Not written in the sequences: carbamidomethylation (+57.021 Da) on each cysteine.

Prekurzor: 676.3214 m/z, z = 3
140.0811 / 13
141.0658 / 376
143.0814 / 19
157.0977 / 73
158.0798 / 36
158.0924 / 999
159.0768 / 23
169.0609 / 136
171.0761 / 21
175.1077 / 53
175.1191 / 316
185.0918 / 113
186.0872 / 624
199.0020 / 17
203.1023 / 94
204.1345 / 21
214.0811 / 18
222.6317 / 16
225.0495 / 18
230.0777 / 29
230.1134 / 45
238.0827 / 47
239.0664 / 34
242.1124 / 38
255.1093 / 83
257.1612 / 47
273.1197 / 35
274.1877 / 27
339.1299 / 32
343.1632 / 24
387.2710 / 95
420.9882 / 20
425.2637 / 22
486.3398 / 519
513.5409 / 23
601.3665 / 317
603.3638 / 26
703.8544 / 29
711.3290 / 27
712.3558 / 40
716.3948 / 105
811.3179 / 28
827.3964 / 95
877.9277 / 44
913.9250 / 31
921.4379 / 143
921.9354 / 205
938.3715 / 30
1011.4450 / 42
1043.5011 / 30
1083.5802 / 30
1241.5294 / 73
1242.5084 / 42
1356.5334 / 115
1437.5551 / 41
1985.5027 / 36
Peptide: NASTTECYREVDDVLVR (high, 99%)
Modifications: only the fixed ones; Precursor error: -0.1 ppm; Bond coverage: 10 of 16; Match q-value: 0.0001; From protein: Cell division protein FtsZ (ftsZ, P56097); Measured neutral mass: 2025.942 Da
Assignments: internal AS-H2O (141.07), a2 (158.09), internal AS (159.08), b2-NH3 (169.06), internal TT-CO (175.11), y1 (175.12), internal TT-H2O (185.09), b2 (186.09), internal TT (203.10), b3-H2O (255.11), y2-NH3 (257.16), b3 (273.12), y2 (274.19), y3 (387.27), y4 (486.34), y5 (601.37), y11++ (712.36), y6 (716.39), y13++ (827.40), y14++ (877.93), y15++ (921.44), y15++ isotope (921.94), y9-NH3 (1083.58)

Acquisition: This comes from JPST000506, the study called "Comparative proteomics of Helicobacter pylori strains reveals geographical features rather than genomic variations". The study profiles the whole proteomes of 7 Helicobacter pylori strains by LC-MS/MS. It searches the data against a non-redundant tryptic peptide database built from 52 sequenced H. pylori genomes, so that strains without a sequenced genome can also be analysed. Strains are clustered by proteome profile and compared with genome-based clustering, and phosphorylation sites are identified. Protein digestion was performed with trypsin.